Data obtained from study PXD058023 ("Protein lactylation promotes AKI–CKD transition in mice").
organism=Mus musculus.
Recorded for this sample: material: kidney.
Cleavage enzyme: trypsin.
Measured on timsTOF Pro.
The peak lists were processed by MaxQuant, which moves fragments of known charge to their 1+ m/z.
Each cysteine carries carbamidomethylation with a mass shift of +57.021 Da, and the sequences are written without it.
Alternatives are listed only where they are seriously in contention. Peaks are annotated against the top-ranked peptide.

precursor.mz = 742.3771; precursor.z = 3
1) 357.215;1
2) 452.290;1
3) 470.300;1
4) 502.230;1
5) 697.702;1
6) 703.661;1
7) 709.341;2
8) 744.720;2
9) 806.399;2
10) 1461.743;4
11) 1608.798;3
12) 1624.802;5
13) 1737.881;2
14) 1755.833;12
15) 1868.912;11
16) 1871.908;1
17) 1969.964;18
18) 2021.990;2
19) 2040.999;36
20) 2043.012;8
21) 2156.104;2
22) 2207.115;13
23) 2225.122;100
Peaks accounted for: 1608.798 y13; 1755.833 y14 +M(ox); 1868.912 y15 +L; 1969.964 y16 +T; 2040.999 y17 +A; 357.215 b4; 470.300 b5 +L; 452.290 b5-H2O; 2225.122 p
Match: AIATLM(ox)SDEVFHDIAYK(hib)AK 30%